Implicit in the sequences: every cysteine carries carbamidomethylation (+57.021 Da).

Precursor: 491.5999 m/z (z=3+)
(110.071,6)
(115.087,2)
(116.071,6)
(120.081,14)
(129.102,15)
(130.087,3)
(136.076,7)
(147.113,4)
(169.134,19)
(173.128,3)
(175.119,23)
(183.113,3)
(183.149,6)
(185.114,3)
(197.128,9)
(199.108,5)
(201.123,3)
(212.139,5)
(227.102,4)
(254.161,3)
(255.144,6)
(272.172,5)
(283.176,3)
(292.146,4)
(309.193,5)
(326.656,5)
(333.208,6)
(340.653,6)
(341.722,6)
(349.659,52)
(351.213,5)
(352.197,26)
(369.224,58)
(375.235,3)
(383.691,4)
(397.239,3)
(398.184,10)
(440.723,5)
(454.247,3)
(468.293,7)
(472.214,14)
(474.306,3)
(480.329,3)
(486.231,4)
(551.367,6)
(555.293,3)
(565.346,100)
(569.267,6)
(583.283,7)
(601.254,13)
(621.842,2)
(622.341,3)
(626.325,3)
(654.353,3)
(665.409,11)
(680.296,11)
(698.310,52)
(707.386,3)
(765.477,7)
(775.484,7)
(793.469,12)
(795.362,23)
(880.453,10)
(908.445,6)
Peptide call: PEAREDPIPVPPR
Certainty: 99%
PTMs: none
Monoisotopic mass: 1471.7783 Da
Precursor mass error: -0.3 ppm
Matched intensity: 71%
Backbone bonds with an ion: 9 of 12
Order not shown by the fragments: P1-E2, A3-E5
Assigned peaks: int(PV-CO) = 169.134, y1 = 175.119, y3++ = 185.114, int(PV) = 197.128, a2 = 199.108, b2 = 227.102, y2-H2O = 254.161, y2-NH3 = 255.144, y2 = 272.172, y5++ = 283.176, b5++ = 292.146, b6-H2O++ = 340.653, b6++ = 349.659, y3-H2O = 351.213, y3-NH3 = 352.197, y3 = 369.224, b7++ = 398.184, y4 = 468.293, int(ARED) = 472.214, int(EARE) = 486.231, y5 = 565.346, b5 = 583.283, b6-H2O = 680.296, b6 = 698.310, y7 = 775.484, b7 = 795.362, a8 = 880.453, b8 = 908.445

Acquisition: Experimental condition: run type: standard. The experiment used HCD for fragmentation. Source: synthetic peptides.